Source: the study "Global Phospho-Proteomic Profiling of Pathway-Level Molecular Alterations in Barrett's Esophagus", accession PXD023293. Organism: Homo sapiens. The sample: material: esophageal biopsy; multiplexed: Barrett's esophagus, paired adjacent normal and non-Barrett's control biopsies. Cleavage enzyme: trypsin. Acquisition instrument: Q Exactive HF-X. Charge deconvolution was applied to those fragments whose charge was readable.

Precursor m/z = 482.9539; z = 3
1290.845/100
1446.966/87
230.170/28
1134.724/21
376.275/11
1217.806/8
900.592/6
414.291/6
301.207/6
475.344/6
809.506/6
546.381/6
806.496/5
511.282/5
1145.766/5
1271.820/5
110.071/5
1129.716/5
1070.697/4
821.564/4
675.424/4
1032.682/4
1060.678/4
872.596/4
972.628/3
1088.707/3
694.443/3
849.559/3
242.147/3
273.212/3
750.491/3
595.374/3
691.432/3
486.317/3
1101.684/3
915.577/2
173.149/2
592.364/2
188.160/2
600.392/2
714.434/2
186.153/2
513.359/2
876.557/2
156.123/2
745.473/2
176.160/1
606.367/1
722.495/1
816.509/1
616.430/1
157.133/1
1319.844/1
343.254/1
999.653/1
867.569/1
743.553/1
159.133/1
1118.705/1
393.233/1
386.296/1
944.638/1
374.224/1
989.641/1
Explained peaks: {"376.275": "y1", "475.344": "y2", "374.224": "b2", "511.282": "b3", "691.432": "y4-H2O", "606.367": "b4-H2O", "110.071": "H immonium", "230.170": "cleaved tag"}
Proposed peptide: [TMT6plex]-GSHLNSFVK[TMT6plex]
ID confidence: 0.90
Modified residues: a TMT 6/10/11-plex tag on the N-terminus and a TMT 6/10/11-plex tag on K9 | Formula: C60[13C]8H109N15[15N]2O17 | Theoretical neutral mass: 1445.8396 Da | Error: +0.2 ppm | Intensity explained: 14% | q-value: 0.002 | Source protein: Synaptotagmin-like protein 2 (SYTL2, Q9HCH5) | Residues: 809-817